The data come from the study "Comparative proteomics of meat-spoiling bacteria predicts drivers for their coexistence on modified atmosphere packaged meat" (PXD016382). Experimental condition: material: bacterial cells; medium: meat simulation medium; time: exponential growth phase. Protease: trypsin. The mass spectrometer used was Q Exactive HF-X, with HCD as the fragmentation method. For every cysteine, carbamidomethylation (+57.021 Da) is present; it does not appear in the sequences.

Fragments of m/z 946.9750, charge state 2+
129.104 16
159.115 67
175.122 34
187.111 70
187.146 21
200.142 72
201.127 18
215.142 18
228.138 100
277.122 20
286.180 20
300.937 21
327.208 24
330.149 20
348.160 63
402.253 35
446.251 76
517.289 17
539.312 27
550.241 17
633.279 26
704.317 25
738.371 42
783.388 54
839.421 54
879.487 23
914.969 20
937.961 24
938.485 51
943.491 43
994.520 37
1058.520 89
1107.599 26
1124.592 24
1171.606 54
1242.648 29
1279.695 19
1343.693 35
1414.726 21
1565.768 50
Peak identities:
y1 +R: 175.122
y4 +GGL: 402.253
y5 +H: 539.312
y9: 943.491
y10 +N[+0.9840]: 1058.520
y11 +L: 1171.606
y12 +A: 1242.648
y13 +T: 1343.693
y14 +A: 1414.726
b2 +EF: 277.122
b3 +A: 348.160
b5 +MA: 550.241
y9-CH4SO: 879.487
y10-CH4SO: 994.520
y13-CH4SO: 1279.695
b3-H2O: 330.149
b6-H2O: 633.279
b7-H2O: 704.317
prec-CH4SO²⁺: 914.969
prec-H2O²⁺: 937.961
internal-GGL: 228.138
internal-TAL: 286.180
Top hit: EFAMATALN[+0.9840]GM[+15.9949]SLHGGLR (prob. 0.90)
Formula: C80H129N23O26S2 | Theoretical neutral mass: 1891.8921 Da | Precursor error: +22.9 ppm | Intensity explained: 52% | Backbone bonds with an ion: 11 of 17 | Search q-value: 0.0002 | Protein's organism: Brochothrix thermosphacta